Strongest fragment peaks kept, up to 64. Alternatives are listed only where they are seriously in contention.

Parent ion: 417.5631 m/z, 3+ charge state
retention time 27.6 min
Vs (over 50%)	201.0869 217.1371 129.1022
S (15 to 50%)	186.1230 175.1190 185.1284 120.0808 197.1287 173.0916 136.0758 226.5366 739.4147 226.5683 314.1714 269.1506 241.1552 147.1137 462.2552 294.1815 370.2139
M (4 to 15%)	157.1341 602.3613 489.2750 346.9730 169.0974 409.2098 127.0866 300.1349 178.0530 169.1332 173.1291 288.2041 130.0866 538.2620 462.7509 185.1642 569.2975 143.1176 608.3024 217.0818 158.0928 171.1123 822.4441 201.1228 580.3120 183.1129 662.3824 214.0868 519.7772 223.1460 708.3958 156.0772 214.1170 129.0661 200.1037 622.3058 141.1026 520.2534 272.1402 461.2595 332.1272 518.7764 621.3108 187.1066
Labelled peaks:
  175.12 y1
  288.20 y2
  580.31 y4
  708.40 y5
  822.44 y6
  461.26 y7(2+)
  518.78 y8(2+)
  569.30 y9(2+)
  158.09 y1-17
  197.13 b2-18
  136.08 immonium Y
Best hit: ITDVNKEYLR
Assignment confidence: confident, 99%
Lower-ranked matches: n/a
Formula: C55H91N15O18
Error: +0.7 ppm
Backbone bonds with an ion: 8 of 9
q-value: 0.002
Source protein: Glucose-1-phosphate thymidylyltransferase (Ferpe_1103, H9UCG4)
Location: 218-227
Organism: Fervidobacterium pennivorans
Precursor neutral mass: 1249.667 Da
Specificity: one end was not made by the enzyme
Order not fixed by the main ion series: E7-Y8

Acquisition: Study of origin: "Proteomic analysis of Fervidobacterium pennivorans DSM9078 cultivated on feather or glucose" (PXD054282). This sample is of Fervidobacterium pennivorans DSM 9078 origin. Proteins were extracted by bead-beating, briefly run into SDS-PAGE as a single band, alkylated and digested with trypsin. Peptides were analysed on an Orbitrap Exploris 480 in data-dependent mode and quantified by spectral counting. Conditions of this sample: strain: DSM 9078; genome: CP003260. Protein digestion was performed with trypsin. Source instrument: Orbitrap Exploris 480.